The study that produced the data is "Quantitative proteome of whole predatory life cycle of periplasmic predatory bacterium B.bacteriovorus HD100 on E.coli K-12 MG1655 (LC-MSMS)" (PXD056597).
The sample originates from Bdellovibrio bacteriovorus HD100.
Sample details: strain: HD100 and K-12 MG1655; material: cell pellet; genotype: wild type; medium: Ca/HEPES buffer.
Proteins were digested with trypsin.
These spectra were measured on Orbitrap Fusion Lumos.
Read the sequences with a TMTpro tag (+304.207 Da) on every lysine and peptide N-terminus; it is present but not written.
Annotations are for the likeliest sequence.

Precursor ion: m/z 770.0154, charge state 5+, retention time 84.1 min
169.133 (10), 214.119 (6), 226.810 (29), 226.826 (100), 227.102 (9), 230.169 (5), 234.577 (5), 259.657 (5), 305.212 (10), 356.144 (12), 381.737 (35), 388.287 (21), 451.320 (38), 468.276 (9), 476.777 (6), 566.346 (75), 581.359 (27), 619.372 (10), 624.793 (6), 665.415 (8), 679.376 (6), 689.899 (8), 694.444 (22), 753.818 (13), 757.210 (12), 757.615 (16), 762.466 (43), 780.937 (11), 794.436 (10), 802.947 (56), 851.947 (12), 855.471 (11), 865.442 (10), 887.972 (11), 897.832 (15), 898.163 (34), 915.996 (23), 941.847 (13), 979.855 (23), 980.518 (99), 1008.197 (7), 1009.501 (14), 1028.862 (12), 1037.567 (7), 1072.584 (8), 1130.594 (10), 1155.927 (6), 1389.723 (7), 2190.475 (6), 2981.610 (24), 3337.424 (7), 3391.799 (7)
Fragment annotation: 451.320 -> y1 +K | 566.346 -> y2 +D | 665.415 -> y3 +V | 762.466 -> y4 +P | 381.737 -> y4²⁺ | 794.436 -> y8²⁺ | 851.947 -> y9²⁺ +D | 468.276 -> b1 +Y | 581.359 -> b2 +L | 694.444 -> b3 +I | 802.947 -> b11²⁺ | 915.996 -> b13²⁺ +PE | 980.518 -> b14²⁺ +E | 1072.584 -> b16²⁺ +IA | 897.832 -> b18³⁺ +DK | 1028.862 -> b21³⁺ +M[+15.9949]DM | 757.210 -> prec-CH4SO⁵⁺ | 227.102 -> internal EP | 356.144 -> internal PEE | 619.372 -> internal ADK | 305.212 -> intact tag | 898.163 -> b18³⁺ isotope
Best match: YLIQELGREPTPEEIADKM[+15.9949]DMPVDK (confidence 0.65); or YLIQELGREPTPEEIADKMDM[+15.9949]PVDK (confidence 0.35)
Species: Bdellovibrio bacteriovorus | Observed mass: 3845.041 Da